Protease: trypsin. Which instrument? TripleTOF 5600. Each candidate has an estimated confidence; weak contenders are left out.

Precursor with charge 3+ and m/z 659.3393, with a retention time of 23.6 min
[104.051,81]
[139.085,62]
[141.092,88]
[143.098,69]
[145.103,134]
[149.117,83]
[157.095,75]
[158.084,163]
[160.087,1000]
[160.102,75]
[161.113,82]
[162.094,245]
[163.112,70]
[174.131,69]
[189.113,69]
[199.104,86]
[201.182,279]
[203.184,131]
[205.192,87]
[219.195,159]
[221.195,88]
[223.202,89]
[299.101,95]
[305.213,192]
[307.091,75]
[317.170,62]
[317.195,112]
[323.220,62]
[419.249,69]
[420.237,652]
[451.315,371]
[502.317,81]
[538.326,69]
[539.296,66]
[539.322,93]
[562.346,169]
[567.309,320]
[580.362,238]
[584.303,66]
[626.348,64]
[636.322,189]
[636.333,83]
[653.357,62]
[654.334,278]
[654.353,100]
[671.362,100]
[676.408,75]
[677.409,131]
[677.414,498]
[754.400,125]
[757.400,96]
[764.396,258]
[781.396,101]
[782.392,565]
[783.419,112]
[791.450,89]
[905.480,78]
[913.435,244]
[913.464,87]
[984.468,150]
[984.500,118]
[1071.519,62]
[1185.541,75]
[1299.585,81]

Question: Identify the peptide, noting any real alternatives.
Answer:
* (itraq8)-DFSQMASNNPEK(itraq8) (highly likely, 90%)

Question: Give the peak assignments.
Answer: {"imm(M)": 104.05, "intact tag": 305.21, "b1": 420.24, "y1": 451.32, "y2-H2O": 562.35, "b2": 567.31, "y2": 580.36, "a3": 626.35, "b3-H2O": 636.33, "b3": 654.33, "y3": 677.41, "a4": 754.40, "b4": 782.39, "y4": 791.45, "b5": 913.44, "b6": 984.47, "b8": 1185.54, "b9": 1299.59}

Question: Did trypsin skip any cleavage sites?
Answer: None were missed.

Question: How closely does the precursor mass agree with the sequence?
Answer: Referenced to the computed m/z of 659.3383, the error is +1.5 ppm.